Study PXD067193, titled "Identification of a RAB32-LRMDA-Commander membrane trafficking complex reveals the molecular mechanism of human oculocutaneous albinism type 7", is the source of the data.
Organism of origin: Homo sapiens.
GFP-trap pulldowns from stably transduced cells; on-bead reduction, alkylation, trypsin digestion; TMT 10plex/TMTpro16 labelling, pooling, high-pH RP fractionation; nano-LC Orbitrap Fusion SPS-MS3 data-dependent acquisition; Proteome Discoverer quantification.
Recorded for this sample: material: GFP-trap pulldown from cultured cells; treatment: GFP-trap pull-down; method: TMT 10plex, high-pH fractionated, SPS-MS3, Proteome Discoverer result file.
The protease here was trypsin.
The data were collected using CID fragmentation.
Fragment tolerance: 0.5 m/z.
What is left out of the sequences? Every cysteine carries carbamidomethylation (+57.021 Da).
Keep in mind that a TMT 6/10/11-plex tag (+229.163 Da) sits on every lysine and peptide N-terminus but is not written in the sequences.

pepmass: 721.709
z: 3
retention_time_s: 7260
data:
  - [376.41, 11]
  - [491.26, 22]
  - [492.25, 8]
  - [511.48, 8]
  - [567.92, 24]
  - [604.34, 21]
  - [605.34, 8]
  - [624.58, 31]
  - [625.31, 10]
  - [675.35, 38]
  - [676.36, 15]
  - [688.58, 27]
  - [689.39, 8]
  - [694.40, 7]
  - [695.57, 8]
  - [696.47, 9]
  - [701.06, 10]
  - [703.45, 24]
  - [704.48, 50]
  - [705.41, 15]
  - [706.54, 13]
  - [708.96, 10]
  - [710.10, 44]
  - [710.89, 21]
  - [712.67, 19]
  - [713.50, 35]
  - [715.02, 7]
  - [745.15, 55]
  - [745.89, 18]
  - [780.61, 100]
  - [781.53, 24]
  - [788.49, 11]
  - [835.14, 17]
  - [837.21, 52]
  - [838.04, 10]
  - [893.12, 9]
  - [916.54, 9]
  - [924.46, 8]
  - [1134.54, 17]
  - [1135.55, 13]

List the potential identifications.
  TFSEDDPILQIAIDNSR | 99%

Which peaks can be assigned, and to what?
  491.26 y4
  492.25 y4 M+1
  511.48 b7^2
  567.92 b8^2
  604.34 y5
  605.34 y5 M+1
  624.58 b9^2
  675.35 y6
  688.58 b10^2
  694.40 b4
  745.15 b11^2
  780.61 b12^2
  788.49 y7
  837.21 b13^2
  916.54 y8
  924.46 b6
  1134.54 b8
  1135.55 b8 M+1

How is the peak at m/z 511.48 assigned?
You are looking at b7^2 at m/z 511.48, which corresponds to the first 7 residues (TFSEDDP), charge 2+.

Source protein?
Nuclear pore complex protein Nup155 (NUP155, O75694), residues 272 to 288.

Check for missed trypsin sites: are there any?
There are none.